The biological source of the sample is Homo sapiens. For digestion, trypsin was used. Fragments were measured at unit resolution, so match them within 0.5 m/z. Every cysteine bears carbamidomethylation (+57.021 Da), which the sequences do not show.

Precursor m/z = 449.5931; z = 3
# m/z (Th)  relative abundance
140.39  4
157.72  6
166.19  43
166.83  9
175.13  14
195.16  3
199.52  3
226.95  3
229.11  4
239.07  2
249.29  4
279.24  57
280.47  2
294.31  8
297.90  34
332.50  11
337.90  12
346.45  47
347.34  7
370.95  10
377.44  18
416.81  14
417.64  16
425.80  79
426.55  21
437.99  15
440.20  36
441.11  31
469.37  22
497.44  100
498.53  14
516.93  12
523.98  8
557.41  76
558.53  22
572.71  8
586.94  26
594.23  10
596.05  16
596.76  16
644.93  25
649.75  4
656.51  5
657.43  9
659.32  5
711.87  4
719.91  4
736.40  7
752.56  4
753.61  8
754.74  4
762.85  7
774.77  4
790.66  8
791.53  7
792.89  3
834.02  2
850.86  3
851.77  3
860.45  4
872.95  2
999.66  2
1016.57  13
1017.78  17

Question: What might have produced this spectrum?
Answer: RGSPVPPVPERR
Chance of being right: 99%
Next best: none

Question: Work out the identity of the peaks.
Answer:
mz,ion
175.13,y1
166.19,y2(2+)
557.41,y4
279.24,y4(2+)
656.51,y5
753.61,y6
377.44,y6(2+)
425.80,y7(2+)
523.98,y9(2+)
596.05,y11(2+)
497.44,b5
249.29,b5(2+)
594.23,b6
297.90,b6(2+)
346.45,b7(2+)
790.66,b8
1016.57,b10
416.81,y7-H2O(2+)
469.37,a5
586.94,b11(2+) or y11-H2O(2+)
498.53,b5 iso1
558.53,y4 iso1
754.74,y6 iso1

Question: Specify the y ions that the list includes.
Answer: y1, y2, y4, y5, y6, y7, y9 and y11.